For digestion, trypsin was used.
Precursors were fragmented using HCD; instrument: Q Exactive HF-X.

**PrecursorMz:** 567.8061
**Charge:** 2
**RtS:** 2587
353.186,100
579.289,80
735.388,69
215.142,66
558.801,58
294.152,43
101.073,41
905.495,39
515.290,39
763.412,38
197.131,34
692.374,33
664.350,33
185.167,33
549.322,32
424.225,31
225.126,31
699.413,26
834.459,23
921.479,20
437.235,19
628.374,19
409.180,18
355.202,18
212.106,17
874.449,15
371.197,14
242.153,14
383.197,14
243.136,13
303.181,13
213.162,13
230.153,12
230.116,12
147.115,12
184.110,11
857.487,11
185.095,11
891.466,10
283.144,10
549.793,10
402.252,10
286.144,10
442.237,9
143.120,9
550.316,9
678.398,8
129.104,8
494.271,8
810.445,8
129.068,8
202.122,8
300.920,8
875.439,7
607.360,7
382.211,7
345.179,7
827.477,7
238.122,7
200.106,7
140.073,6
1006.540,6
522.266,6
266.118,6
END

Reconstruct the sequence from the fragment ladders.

Precursor neutral mass is 1133.598 Da (m/z 567.8061, charge state 2+).

y series, C-terminal end first, starting from the mass of water plus a proton (19.018):
y? 303.181: +284.163 = perhaps Q + R (order unknown)
y? 402.252: +99.071 = V
y? 549.322: +147.070 = F
y? 664.350: +115.028 = D
y? 735.388: +71.038 = A
y? 834.459: +99.071 = V
y? 905.495: +71.036 = A
y? 1006.540: +101.045 = T
The whole peptide (MH+) lies 128.06 above the last y ion, matching Q

Combined: QTAVADFV[gap 284.163]. These steps give only the mass of each gap.

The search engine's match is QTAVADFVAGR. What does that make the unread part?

284.163: AGR, 284.160 by calculation
The peptide's calculated mass is 1133.583 Da.

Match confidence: 99%
Ion assignments: 303.181 [y3], 402.252 [y4], 549.322 [y5], 664.350 [y6], 735.388 [y7], 834.459 [y8], 905.495 [y9], 1006.540 [y10], 230.116 [b2], 212.106 [b2-H2O], 283.144 [b3-H2O], 382.211 [b4-H2O], 383.197 [b4-NH3], 101.073 [a1], 202.122 [a2], 558.801 [prec-H2O++], 242.153 [internal-AVA], 286.144 [internal-VAD]
Probably mixed in: ELQALGLDM[Oxidation]K, 2+, precursor 567.30. Ions: 147.115 [y1], 243.136 [b2], 294.152 [y2], 371.197 [b3], 409.180 [y3], 442.237 [b4], 522.266 [y4], 579.289 [y5], 692.374 [y6], 763.412 [y7], 891.466 [y8]